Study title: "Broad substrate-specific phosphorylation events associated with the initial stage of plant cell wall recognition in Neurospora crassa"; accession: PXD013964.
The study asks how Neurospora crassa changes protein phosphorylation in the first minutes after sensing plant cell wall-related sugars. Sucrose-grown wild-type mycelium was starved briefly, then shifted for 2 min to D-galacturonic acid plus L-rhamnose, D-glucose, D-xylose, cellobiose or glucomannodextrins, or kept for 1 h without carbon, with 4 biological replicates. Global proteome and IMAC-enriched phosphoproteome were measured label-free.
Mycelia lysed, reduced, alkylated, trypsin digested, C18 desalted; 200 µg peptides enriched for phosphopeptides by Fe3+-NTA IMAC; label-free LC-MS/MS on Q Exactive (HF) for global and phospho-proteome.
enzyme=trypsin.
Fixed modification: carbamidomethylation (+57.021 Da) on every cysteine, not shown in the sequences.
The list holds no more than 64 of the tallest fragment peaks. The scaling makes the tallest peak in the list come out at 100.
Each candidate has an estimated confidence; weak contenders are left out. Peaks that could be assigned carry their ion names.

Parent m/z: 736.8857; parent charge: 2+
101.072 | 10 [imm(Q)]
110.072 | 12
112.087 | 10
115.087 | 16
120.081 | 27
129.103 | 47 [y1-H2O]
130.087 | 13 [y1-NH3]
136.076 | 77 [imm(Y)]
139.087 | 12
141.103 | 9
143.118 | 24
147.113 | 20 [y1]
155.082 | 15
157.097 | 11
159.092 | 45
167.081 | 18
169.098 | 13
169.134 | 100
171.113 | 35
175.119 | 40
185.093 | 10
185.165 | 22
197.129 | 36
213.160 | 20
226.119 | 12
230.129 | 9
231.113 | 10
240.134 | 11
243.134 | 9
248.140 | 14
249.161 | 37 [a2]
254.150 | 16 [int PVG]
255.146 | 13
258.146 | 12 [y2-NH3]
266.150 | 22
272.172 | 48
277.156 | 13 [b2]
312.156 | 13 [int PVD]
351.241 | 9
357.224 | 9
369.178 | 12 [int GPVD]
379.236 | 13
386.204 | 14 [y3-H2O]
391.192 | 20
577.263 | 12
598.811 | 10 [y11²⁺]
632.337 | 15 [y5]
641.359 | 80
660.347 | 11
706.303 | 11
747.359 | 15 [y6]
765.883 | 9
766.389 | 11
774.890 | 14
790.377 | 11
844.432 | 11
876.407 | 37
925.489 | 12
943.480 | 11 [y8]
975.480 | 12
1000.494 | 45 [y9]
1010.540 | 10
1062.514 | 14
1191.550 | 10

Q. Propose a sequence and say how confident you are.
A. IYPVGPVDEVEQK (confidence 99%)

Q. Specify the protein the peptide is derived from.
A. Malate dehydrogenase (tca-15, Q7S1D6), residues 298 to 310.